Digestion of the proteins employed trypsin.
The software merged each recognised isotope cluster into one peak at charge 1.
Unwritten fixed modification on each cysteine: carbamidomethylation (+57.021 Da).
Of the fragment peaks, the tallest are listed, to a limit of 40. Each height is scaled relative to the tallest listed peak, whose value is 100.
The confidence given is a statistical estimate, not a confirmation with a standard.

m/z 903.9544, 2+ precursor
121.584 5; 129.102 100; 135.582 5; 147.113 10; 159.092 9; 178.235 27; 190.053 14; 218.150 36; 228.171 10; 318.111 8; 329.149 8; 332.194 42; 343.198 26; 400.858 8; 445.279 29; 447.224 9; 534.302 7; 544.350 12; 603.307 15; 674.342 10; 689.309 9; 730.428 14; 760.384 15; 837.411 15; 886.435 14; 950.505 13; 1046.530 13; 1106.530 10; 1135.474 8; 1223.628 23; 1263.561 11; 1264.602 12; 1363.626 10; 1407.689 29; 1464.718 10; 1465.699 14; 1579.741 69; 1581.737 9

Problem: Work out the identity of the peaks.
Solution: y1 147.113; y2 218.150; y3 332.194; y4 445.279; y5 544.350; y6 730.428; y8 950.505; y11 1223.628; y13 1407.689; y14 1464.718; y15 1579.741; b2 228.171; b3 343.198; b12 1263.561; y1-H2O 129.102; y11-H2O^2 603.307; int. PSGS 329.149; Imm-W 159.092

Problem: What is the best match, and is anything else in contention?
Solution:
- VKN(deam)GPSGSEGYWVINAK	very strong, 99%

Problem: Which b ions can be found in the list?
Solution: b2, b3 and b12.

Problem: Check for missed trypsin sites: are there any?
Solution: Yes: after K2 (1 in all).